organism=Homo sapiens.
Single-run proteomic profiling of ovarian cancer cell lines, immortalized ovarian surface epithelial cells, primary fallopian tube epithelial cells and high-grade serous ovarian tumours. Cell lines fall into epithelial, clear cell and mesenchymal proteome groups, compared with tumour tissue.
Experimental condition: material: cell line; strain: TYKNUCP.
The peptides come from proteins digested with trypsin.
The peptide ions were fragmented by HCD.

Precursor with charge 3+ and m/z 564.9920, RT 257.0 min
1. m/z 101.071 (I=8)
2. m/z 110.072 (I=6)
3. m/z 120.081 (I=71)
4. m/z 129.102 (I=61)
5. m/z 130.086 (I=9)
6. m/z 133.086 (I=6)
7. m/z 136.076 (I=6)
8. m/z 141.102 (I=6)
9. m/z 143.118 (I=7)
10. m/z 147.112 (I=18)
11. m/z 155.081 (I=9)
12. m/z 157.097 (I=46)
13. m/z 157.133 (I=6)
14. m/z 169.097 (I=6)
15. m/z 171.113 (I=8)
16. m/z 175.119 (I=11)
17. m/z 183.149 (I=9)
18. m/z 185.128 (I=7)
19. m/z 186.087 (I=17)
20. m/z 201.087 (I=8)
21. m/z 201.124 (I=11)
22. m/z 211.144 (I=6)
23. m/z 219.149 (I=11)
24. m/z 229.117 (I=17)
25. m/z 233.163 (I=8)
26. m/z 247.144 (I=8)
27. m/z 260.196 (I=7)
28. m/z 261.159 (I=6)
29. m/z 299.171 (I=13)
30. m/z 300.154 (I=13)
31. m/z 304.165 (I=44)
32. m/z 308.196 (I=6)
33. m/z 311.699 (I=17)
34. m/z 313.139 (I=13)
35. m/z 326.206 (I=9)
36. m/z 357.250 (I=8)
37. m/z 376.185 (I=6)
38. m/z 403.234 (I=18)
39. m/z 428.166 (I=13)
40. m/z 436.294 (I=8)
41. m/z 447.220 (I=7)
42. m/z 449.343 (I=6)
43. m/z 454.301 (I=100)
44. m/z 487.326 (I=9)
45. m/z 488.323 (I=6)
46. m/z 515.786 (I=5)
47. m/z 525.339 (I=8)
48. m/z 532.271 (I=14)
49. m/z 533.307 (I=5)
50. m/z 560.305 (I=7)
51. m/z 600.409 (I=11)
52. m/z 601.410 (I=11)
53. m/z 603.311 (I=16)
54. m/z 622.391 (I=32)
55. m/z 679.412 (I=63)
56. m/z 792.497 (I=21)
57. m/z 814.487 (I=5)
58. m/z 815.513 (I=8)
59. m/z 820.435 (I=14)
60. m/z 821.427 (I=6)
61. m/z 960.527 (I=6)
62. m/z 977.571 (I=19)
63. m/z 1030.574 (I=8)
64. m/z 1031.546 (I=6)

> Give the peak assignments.
147.11 y1 +K, 260.20 y2 +L, 357.25 y3 +P, 454.30 y4 +P, 525.34 y5 +A, 622.39 y6 +P, 311.70 y6^2+, 679.41 y7 +G, 792.50 y8 +I, 977.57 y10 +GQ, 157.10 b1 +[+43.0058]-L, 304.17 b2 +F, 403.23 b3 +V, 532.27 b4 +E, 603.31 b5 +A, 130.09 y1-17, 436.29 y4-18, 129.10 a1, 141.10 internal PA-28, 143.12 internal LG-28, 155.08 internal GP, 157.13 internal AL-28, 169.10 internal PA, 171.11 internal LG, 183.15 internal PL-28, 185.13 internal AL, 186.09 internal GQ, 201.09 internal EA, 201.12 internal VE-28, 211.14 internal PL, 219.15 internal FV-28, 229.12 internal VE, 247.14 internal FV, 299.17 internal LGQ, 300.15 internal VEA, 308.20 internal PPL, 376.19 internal FVE, 447.22 internal FVEA, 101.07 imm Q, 120.08 imm F

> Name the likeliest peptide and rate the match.
#1 [+43.0058]-LFVEALGQIGPAPPLK, 99%

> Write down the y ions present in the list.
y1, y2, y3, y4, y5, y6, y7, y8 and y10.

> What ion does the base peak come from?
The annotation at m/z 454.301 is y4, which stands for the last 4 residues (PPLK), charge 1+.

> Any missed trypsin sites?
Count: 0.